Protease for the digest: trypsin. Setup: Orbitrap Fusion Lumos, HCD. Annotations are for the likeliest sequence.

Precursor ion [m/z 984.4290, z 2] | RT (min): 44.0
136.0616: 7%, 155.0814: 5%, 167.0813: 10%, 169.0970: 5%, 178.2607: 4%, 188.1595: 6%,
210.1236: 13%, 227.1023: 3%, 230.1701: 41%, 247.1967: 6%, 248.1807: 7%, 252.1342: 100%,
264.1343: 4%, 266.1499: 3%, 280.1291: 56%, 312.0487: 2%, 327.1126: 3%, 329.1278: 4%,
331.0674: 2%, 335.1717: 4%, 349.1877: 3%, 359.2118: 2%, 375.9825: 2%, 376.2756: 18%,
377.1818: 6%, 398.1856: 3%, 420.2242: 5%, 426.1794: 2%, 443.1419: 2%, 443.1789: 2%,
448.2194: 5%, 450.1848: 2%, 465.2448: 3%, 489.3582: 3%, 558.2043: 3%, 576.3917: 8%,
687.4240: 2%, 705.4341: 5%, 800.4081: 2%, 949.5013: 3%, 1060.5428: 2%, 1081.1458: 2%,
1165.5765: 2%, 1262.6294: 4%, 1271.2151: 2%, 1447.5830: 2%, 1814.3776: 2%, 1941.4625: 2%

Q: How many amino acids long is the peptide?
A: The peptide is 15 residues long.

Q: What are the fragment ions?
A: 376.2756: y1, 489.3582: y2, 576.3917: y3, 705.4341: y4, 949.5013: y6, 1165.5765: y8, 1262.6294: y9, 687.4240: y4-H2O, 1060.5428: y7-H2O, 280.1291: b3-H3PO4, 377.1818: b4-H3PO4, 448.2194: b5-H3PO4, 266.1499: internal-PPA, 329.1278: internal-PAC(cam), 426.1794: internal-PPAC(cam), 443.1789: internal-PSEE, 558.2043: internal-PSEED, 230.1701: intact tag

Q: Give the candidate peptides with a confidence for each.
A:
- (ac)-AS(ph)PPAC(cam)PSEEDESLK(tmt), 99%